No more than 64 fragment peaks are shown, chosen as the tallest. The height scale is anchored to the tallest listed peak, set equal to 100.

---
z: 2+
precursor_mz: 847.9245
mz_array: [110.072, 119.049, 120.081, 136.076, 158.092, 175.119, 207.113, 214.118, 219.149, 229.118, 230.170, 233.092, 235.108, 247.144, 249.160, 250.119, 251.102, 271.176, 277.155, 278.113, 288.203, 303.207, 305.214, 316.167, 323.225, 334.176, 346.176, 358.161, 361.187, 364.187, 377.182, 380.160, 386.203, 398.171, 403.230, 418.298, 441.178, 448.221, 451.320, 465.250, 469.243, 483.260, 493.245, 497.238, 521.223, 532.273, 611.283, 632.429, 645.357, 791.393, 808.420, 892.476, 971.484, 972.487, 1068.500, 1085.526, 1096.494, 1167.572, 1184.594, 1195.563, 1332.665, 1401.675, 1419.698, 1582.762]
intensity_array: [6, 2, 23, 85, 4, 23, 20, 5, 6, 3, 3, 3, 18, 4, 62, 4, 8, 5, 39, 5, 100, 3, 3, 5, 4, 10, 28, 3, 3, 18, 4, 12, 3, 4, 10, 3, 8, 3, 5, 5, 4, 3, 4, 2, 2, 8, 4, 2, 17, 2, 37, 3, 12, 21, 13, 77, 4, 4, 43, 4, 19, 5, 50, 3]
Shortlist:
* LYSFVNYYLEDLR - secure
Modifications: none; Monoisotopic mass: 1693.8352 Da; Mass error: -0.4 ppm; Cleavages seen: 11 of 12; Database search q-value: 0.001; Protein match: Myomesin-1 (LOC103059929, A0A9F2WCQ1); Protein positions: 79-91; Organism: Python bivittatus; Order not fixed by the main ion series: L1-Y2
Fragment annotation: 288.203 y2, 136.076 immonium Y, 1085.526 y8, 249.160 a2, 1184.594 y9, 277.155 b2, 808.420 y6, 346.176 b3-H2O, 175.119 y1, 120.081 immonium F, 207.113 int(SF-CO), 364.187 b3, 235.108 int(SF), 645.357 y5, 1068.500 y8-NH3, 971.484 y7, 380.160 int(YSF-H2O), 334.176 int(SFV), 403.230 y3, 532.273 y4, 251.102 int(YS), 441.178 int(NYY), 219.149 int(FV-CO), 278.113 int(NY), 316.167 int(SFV-H2O), 1401.675 y11-NH3, 214.118 int(VN), 271.176 y2-NH3, 250.119 int(NY-CO), 493.245 b4-H2O, 398.171 int(YSF), 377.182 int(VNY), 1167.572 y9-NH3, 247.144 int(FV), 158.092 y1-NH3, 233.092 int(YS-H2O), 448.221 int(SFVN), 358.161 int(LED), 229.118 int(DL), 386.203 y3-NH3, 361.187 int(FVN), 497.238 int(YSFV), 521.223 int(YLED)

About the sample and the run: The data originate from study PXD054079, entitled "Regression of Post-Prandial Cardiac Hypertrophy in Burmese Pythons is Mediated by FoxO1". Sample species: Python bivittatus. Sample conditions: material: heart ventricle tissue; mixed: pooled feeding timepoints (TMT multiplex). Enzyme used for proteolysis: trypsin. The mass spectrometer used for acquisition was Q Exactive HF-X. The peak lists were processed by MaxQuant, which moves fragments of known charge to their 1+ m/z.